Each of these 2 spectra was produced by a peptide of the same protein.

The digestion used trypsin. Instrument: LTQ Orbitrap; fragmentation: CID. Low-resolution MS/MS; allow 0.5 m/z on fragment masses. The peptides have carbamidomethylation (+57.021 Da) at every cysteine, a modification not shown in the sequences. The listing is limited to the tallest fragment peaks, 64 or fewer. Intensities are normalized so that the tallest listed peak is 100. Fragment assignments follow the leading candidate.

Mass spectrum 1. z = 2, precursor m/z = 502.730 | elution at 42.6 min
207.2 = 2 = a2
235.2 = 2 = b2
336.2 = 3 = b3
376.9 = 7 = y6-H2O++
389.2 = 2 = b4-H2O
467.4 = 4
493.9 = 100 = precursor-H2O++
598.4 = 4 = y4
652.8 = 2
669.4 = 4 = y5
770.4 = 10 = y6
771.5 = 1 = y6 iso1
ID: AYTAMYER, very strong, 99%

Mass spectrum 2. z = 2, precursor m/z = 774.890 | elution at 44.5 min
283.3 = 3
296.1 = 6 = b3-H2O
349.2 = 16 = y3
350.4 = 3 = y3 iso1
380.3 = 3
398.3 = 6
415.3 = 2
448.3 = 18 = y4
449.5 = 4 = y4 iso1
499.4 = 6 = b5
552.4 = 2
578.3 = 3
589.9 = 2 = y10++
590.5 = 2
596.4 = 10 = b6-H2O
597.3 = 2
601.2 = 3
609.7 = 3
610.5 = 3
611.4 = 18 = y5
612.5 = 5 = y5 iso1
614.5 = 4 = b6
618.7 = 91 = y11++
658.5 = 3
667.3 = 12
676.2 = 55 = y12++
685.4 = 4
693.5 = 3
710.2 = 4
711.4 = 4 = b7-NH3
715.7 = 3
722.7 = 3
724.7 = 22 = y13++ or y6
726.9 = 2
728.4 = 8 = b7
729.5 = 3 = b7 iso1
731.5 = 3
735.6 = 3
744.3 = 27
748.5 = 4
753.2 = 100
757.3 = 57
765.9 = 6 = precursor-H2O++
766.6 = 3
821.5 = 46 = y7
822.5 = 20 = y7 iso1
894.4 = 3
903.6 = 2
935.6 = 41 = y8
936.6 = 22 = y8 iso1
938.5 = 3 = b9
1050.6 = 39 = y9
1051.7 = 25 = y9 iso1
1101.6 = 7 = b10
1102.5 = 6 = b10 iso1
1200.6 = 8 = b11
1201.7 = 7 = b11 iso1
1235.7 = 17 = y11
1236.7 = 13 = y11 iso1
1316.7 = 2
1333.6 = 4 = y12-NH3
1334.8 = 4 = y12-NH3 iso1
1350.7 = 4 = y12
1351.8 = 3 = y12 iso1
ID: TPDGKDNPLYVSSR, very strong, 99%

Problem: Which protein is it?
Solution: Tyrosinase (GGE66_006743, A0A7W7E3W6, Rhizobium leguminosarum).

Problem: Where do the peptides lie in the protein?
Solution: AYTAMYER (102-109), TPDGKDNPLYVSSR (142-155).

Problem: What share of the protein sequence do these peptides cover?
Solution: 22 of its 503 residues (4%).